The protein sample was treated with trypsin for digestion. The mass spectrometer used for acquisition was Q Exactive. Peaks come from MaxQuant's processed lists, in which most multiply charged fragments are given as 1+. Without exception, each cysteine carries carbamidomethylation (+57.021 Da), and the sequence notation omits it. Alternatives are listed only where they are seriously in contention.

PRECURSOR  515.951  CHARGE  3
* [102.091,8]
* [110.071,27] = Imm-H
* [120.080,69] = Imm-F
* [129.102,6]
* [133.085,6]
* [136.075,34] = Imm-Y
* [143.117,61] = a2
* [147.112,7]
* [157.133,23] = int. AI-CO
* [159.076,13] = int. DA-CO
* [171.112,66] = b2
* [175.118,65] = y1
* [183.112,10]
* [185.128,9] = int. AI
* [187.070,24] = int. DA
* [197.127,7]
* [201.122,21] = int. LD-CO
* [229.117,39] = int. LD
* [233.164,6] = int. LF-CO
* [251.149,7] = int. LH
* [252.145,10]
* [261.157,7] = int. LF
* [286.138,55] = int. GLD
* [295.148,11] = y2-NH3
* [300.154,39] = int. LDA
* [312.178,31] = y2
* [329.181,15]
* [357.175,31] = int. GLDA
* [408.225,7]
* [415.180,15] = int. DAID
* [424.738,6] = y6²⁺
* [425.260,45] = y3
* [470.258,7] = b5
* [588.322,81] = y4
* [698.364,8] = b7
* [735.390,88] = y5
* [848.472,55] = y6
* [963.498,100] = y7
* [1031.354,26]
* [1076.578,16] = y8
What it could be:
#1 LGLDAIDLFYLHR, probability 0.99
Mods: none
Elemental formula: C73H112N18O19
Monoisotopic mass: 1544.8351 Da
Backbone bonds with an ion: 9 of 12
Order not fixed by the main ion series: L1-G2, L3-A5